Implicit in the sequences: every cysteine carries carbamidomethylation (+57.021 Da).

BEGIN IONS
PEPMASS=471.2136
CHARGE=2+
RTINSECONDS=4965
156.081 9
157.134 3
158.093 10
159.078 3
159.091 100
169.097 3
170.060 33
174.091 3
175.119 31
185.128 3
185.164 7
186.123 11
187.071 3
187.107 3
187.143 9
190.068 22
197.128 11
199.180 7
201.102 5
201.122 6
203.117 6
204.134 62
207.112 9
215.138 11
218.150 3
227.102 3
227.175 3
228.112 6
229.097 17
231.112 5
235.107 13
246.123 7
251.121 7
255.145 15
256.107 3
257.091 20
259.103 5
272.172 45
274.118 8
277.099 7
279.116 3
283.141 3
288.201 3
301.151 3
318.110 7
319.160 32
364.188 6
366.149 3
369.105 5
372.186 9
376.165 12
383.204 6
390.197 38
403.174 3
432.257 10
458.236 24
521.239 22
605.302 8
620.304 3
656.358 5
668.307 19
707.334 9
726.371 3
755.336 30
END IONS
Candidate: WSFMADGK 99%
PTMs: none
Elemental formula: C43H60N10O12S
Cleavages seen: 6 of 7
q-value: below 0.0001
Protein match: Amidohydrolase domain protein (SPO0955, Q5LUU7)
Species: Ruegeria pomeroyi
Neutral mass: 940.413 Da
Ion assignments:
ion	m/z
y2	204.134
y3	319.160
y4	390.197
y5	521.239
y6	668.307
y7	755.336
b2	274.118
y2-H2O	186.123
y2-NH3	187.107
y3-H2O	301.151
y4-H2O	372.186
b2-H2O	256.107
b3-H2O	403.174
a2	246.123
internal AD	187.071
internal SF-CO	207.112
internal SF	235.107
internal FM-CO	251.121
internal FM	279.116
internal MAD	318.110
internal SFM	366.149
imm. W	159.091

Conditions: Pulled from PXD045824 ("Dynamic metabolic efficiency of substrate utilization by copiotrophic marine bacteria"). Species listed for the study: Alteromonas macleodii and Ruegeria pomeroyi DSS-3. Two copiotrophic marine bacteria, Ruegeria pomeroyi DSS-3 and Alteromonas macleodii MIT1002, were grown in batch culture on glucose, acetate, or both at equal carbon equivalents. Growth, uptake, respiration and gene and protein expression were followed through the growth cycle to understand determinants of bacterial growth and carbon use efficiency. Proteomes of biological triplicates were measured by label-free LC-MS/MS. The sample: strain: DSS-3; material: cells; medium: acetate. The enzyme used for digestion was trypsin. The peptides were measured on Orbitrap Fusion.